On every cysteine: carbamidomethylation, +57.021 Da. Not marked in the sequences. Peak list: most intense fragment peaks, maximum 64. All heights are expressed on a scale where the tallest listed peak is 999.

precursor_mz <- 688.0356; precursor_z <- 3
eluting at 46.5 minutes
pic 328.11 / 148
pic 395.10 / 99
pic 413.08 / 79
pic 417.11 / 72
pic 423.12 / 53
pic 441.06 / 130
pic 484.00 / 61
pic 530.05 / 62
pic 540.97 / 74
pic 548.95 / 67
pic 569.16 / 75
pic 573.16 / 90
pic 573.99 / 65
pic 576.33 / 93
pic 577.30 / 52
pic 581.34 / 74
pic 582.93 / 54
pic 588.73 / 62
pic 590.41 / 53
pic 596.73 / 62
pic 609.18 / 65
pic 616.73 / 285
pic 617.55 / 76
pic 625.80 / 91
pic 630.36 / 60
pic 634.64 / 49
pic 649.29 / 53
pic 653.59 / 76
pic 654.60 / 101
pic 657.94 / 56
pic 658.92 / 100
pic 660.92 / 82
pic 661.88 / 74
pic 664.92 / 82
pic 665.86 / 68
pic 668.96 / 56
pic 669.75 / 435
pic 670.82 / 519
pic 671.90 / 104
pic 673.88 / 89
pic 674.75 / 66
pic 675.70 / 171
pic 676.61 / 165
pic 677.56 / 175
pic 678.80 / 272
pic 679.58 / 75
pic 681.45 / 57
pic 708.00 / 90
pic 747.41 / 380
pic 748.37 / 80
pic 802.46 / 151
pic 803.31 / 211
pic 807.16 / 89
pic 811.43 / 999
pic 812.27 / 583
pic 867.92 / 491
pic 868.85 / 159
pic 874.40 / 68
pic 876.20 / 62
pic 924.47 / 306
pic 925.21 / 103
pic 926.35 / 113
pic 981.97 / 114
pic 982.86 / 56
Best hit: VDLIQENVAINQHEAIQK
Conf.: 0.99
Modified residues: none | Theoretical neutral mass: 2061.0855 Da | Precursor error: -0.2 ppm | Cleavages seen: 8 of 17 | Neutral mass: 2061.085 Da | Stretches of unproven order: E6-N7, A9-Q12, H13-K18
Labelled peaks:
pic 328.11 / 148 (b3)
pic 395.10 / 99 (unassigned)
pic 413.08 / 79 (unassigned)
pic 417.11 / 72 (unassigned)
pic 423.12 / 53 (b4-H2O)
pic 441.06 / 130 (b4)
pic 484.00 / 61 (unassigned)
pic 530.05 / 62 (unassigned)
pic 540.97 / 74 (unassigned)
pic 548.95 / 67 (unassigned)
pic 569.16 / 75 (b5)
pic 573.16 / 90 (unassigned)
pic 573.99 / 65 (unassigned)
pic 576.33 / 93 (y10²⁺)
pic 577.30 / 52 (unassigned)
pic 581.34 / 74 (unassigned)
pic 582.93 / 54 (unassigned)
pic 588.73 / 62 (unassigned)
pic 590.41 / 53 (unassigned)
pic 596.73 / 62 (unassigned)
pic 609.18 / 65 (unassigned)
pic 616.73 / 285 (y16³⁺ or y11-H2O²⁺)
pic 617.55 / 76 (unassigned)
pic 625.80 / 91 (y11²⁺)
pic 630.36 / 60 (unassigned)
pic 634.64 / 49 (unassigned)
pic 649.29 / 53 (unassigned)
pic 653.59 / 76 (unassigned)
pic 654.60 / 101 (unassigned)
pic 657.94 / 56 (unassigned)
pic 658.92 / 100 (unassigned)
pic 660.92 / 82 (unassigned)
pic 661.88 / 74 (unassigned)
pic 664.92 / 82 (unassigned)
pic 665.86 / 68 (unassigned)
pic 668.96 / 56 (unassigned)
pic 669.75 / 435 (b12²⁺)
pic 670.82 / 519 (unassigned)
pic 671.90 / 104 (unassigned)
pic 673.88 / 89 (y12-H2O²⁺)
pic 674.75 / 66 (unassigned)
pic 675.70 / 171 (unassigned)
pic 676.61 / 165 (unassigned)
pic 677.56 / 175 (unassigned)
pic 678.80 / 272 (unassigned)
pic 679.58 / 75 (unassigned)
pic 681.45 / 57 (unassigned)
pic 708.00 / 90 (unassigned)
pic 747.41 / 380 (y13²⁺)
pic 748.37 / 80 (unassigned)
pic 802.46 / 151 (b14²⁺ or y14-H2O²⁺)
pic 803.31 / 211 (unassigned)
pic 807.16 / 89 (unassigned)
pic 811.43 / 999 (y14²⁺)
pic 812.27 / 583 (unassigned)
pic 867.92 / 491 (y15²⁺)
pic 868.85 / 159 (unassigned)
pic 874.40 / 68 (unassigned)
pic 876.20 / 62 (unassigned)
pic 924.47 / 306 (y16²⁺)
pic 925.21 / 103 (unassigned)
pic 926.35 / 113 (unassigned)
pic 981.97 / 114 (y17²⁺)
pic 982.86 / 56 (unassigned)

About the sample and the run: The digestion used trypsin. Fragmentation technique: CID. Fragments were measured at unit resolution, so match them within 0.5 m/z.